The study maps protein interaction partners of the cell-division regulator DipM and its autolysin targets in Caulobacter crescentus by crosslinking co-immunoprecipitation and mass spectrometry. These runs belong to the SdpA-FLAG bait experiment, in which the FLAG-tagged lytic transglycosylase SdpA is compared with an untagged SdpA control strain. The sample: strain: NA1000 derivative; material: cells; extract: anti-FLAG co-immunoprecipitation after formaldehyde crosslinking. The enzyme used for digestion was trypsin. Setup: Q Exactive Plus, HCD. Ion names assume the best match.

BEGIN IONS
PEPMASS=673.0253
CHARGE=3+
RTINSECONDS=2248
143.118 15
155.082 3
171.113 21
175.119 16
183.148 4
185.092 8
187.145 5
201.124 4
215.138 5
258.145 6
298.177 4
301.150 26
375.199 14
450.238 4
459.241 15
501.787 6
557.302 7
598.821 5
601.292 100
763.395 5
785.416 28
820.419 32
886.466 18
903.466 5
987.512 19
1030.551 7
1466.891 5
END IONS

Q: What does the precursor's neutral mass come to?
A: Evaluating 3 × (m/z − 1.00728) gives 2016.054 Da.

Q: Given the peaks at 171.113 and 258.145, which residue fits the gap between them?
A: The separation is 87.032, consistent with serine (S) at residue mass 87.032.

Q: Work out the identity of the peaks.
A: 175.12 [y1 +R], 375.20 [y3 +AE], 601.29 [y5 +PE], 301.15 [y5 2+], 785.42 [y7 +LA], 886.47 [y8 +T], 987.51 [y9 +T], 171.11 [b2 +VA], 258.15 [b3 +S], 763.40 [b7], 820.42 [b8 +G], 459.24 [b9 2+ +P], 1030.55 [b10 +I], 450.24 [b9-H2O 2+], 557.30 [b11-H2O 2+], 143.12 [a2], 155.08 [GP internal], 187.15 [IT-CO internal], 215.14 [IT internal]

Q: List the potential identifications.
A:
- VASVKYDGPITTLAPEAER [high]

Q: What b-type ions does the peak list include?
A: b2, b3, b7, b8, b9 and b10.